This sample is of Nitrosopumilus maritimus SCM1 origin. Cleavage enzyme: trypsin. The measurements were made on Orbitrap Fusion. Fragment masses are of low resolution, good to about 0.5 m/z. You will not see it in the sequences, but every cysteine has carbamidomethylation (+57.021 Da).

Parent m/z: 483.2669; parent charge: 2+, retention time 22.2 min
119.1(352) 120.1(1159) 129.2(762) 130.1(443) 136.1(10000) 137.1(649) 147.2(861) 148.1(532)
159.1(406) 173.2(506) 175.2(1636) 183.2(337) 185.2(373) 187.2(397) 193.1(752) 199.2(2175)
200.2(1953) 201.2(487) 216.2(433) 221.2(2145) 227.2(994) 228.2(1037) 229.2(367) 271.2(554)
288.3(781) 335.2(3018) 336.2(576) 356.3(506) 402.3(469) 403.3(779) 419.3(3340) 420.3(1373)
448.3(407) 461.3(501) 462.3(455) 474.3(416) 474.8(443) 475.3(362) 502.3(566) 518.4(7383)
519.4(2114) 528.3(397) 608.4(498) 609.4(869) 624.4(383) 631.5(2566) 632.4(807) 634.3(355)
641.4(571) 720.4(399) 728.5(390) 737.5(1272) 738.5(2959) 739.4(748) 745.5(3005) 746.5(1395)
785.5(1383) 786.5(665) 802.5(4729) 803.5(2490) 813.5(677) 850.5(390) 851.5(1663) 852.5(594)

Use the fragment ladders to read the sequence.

The precursor, m/z 483.2669 with charge state 2+, has neutral mass 964.519 Da.

y ions read from the C-terminal end; the starting point is water plus a proton (19.018):
y1 175.2: +156.2 = R
y2 288.3: +113.1 = L/I
y3 419.3: +131.0 = M
y4 518.4: +99.1 = V
y5 631.5: +113.1 = L/I
y6 745.5: +114.0 = N
y7 802.5: +57.0 = G
Final y -> MH+: 163.0 = Y

b ions: N-terminus first, starting mass one proton (1.007):
b2 221.2: +220.2 = a gap (could be G + Y, in either order)
b3 335.2: +114.0 = N
b4 448.3: +113.1 = L/I

The peptide comes out as YGNIVMIR, calculated mass 964.516 Da. Caveat: nothing in these steps tells L from I.

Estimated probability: 99%
Peak annotations:
- y1, 175.2
- a2, 193.1
- b2, 221.2
- y2-NH3, 271.2
- y2, 288.3
- b3, 335.2
- y3, 419.3
- b4, 448.3
- parent-H2O++, 474.3
- y4, 518.4
- y4 isotope, 519.4
- y5, 631.5
- y5 isotope, 632.4
- y6-NH3, 728.5
- y6, 745.5
- y6 isotope, 746.5
- y7-NH3, 785.5
- y7-NH3 isotope, 786.5
- y7, 802.5
- y7 isotope, 803.5